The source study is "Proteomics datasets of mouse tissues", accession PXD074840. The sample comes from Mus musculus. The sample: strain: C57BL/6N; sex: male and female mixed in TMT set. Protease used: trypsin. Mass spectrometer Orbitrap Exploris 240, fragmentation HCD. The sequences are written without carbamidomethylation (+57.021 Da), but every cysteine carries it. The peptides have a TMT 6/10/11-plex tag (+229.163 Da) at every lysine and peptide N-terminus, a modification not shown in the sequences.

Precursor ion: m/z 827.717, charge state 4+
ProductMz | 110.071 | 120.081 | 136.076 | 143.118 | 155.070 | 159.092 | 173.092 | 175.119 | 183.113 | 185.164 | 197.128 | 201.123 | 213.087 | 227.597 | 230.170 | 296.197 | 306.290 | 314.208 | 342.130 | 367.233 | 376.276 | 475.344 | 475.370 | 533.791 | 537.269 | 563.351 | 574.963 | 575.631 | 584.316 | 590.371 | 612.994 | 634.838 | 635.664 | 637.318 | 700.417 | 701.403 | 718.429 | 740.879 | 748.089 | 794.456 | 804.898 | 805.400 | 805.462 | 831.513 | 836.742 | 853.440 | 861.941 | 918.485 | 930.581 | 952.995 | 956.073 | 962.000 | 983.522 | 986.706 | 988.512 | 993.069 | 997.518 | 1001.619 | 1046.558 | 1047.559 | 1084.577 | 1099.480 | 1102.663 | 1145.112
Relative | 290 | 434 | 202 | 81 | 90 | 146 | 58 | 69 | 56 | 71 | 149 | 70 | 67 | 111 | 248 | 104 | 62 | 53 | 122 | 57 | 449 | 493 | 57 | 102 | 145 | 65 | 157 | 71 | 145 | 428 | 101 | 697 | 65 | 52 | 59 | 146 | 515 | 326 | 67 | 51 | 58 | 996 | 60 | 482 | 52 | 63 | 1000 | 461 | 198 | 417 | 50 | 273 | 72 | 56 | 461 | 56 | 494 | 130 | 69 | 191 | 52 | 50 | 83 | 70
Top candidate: GCFKDTTPDELLSAVLTAVLQDVK [firm]
Modified residues: only the fixed ones
Elemental formula: C139[13C]12H250N31[15N]3O45S
Bonds covered: 17 of 23
Protein's organism: Mus musculus
Residues whose order the peaks leave open: G1-D5, P8-D9, V15-L16
Identified fragments: {"y1 +K": 376.28, "y2 +V": 475.34, "y3 +D": 590.37, "y4 +Q": 718.43, "y5 +L": 831.51, "y6 +V": 930.58, "y7 +A": 1001.62, "y8 +T": 1102.66, "b5++": 533.79, "b6++ +T": 584.32, "b7++ +T": 634.84, "b9++ +PD": 740.88, "b10++ +E": 805.40, "b11++ +L": 861.94, "b12++ +L": 918.49, "b13++ +S": 962.00, "b14++ +A": 997.52, "y4-H2O": 700.42, "y4-NH3": 701.40, "b13-H2O++": 953.00, "b14-H2O++": 988.51, "b17-H2O++": 1145.11, "int(TA)": 173.09, "int(LS-H2O)": 183.11, "int(LS)": 201.12, "int(PD)": 213.09, "int(LLS-H2O)": 296.20, "int(LLS)": 314.21, "int(PDE)": 342.13, "imm(F)": 120.08, "tag ion": 230.17}